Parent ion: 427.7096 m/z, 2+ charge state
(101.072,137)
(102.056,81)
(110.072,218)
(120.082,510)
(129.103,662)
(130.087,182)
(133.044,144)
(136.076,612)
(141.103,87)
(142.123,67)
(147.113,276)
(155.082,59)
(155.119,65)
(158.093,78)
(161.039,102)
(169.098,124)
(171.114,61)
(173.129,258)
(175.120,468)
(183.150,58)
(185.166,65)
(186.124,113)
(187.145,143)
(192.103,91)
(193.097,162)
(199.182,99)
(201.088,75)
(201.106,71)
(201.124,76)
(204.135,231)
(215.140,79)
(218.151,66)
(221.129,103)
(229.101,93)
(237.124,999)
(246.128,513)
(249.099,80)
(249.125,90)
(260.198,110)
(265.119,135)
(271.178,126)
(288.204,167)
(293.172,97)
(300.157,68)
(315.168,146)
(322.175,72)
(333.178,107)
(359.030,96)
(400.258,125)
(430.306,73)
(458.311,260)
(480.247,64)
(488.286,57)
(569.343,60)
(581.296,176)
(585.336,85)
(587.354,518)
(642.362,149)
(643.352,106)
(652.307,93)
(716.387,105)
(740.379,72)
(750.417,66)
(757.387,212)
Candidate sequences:
#1 C(+57.02)ITFEGK - high, 99%
Formula: C37H59N9O12S; Monoisotopic mass: 853.4004 Da; Precursor mass error: +5.0 ppm; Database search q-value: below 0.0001; Organism: Candida albicans; Observed mass: 853.405 Da; Order not fixed by the main ion series: C1-I2
Peak identities: y1 (147.113); y2 (204.135); y3 (333.178); y4 (480.247); y5 (581.296); y1-H2O (129.103); y1-NH3 (130.087); y2-H2O (186.124); y3-H2O (315.168); a1 (133.044); a2 (246.128); imm E (102.056); imm F (120.082)

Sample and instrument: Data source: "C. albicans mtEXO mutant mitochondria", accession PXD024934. Sample organism: Candida albicans. Conditions of this sample: material: isolated mitochondria; extract: FASP trypsin digest. The proteins were cleaved with trypsin. The instrument in this experiment was LTQ Orbitrap Elite; ions were fragmented by HCD.